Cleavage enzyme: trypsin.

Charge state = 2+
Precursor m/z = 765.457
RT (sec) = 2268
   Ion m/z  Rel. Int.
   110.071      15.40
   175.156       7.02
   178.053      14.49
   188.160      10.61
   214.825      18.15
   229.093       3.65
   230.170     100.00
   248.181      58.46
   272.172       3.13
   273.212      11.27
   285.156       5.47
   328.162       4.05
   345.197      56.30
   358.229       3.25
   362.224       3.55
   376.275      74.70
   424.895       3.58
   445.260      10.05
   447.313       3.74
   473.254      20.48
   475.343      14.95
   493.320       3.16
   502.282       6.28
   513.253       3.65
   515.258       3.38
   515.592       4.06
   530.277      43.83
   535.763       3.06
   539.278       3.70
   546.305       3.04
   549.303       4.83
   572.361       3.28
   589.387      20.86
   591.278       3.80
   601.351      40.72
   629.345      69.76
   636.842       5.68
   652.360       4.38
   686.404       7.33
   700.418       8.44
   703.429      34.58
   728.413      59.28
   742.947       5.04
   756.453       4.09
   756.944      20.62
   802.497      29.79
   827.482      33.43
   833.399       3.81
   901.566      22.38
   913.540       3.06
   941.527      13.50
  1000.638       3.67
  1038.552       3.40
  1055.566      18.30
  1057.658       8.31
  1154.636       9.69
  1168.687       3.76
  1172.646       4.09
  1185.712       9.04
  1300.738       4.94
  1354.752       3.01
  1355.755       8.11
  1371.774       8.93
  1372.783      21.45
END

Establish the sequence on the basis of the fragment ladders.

Precursor m/z = 765.457, charge = 2+, neutral mass = 1528.899 Da.

y ions, from the C-terminus, starting at water plus a proton (19.018):
y1 376.275: +357.257 = K(+229.16)
y2 475.343: +99.068 = V
y3 589.387: +114.044 = N
y4 703.429: +114.042 = N
y5 802.497: +99.068 = V
y6 901.566: +99.069 = V
y7 1000.638: +99.072 = V
y8 1057.658: +57.020 = G
y9 1185.712: +128.054 = Q
What is left from the last y ion to MH+: 344.19 = D with the terminal +229.16

b ions read from the N-terminal end; the starting point is a proton (1.007):
b1 345.197: +344.190 = D with the terminal +229.16
b2 473.254: +128.057 = Q
b3 530.277: +57.023 = G
b4 629.345: +99.068 = V
b5 728.413: +99.068 = V
b6 827.482: +99.069 = V
b7 941.527: +114.045 = N
b8 1055.566: +114.039 = N
b9 1154.636: +99.070 = V
(MH+ - H2O) less the final b ion: 357.26 = K(+229.16)

The matched sequence, [TMT6plex]-DQGVVVNNVK[TMT6plex], has a theoretical mass of 1528.898 Da.

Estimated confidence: 0.99
Labelled peaks: y1 (376.275); y2 (475.343); y3 (589.387); y4 (703.429); y5 (802.497); y6 (901.566); y7 (1000.638); y8 (1057.658); y9 (1185.712); b1 (345.197); b2 (473.254); b3 (530.277); b4 (629.345); b5 (728.413); b6 (827.482); b7 (941.527); b8 (1055.566); b9 (1154.636); y3-NH3 (572.361); y4-NH3 (686.404); y9-NH3 (1168.687); b3-NH3 (513.253); a2 (445.260); a3 (502.282); a4 (601.351); a5 (700.418); precursor-H2O++ (756.453); precursor-NH3++ (756.944); int. NN (229.093); int. QGV (285.156); int. VNN (328.162); cleaved tag (230.170)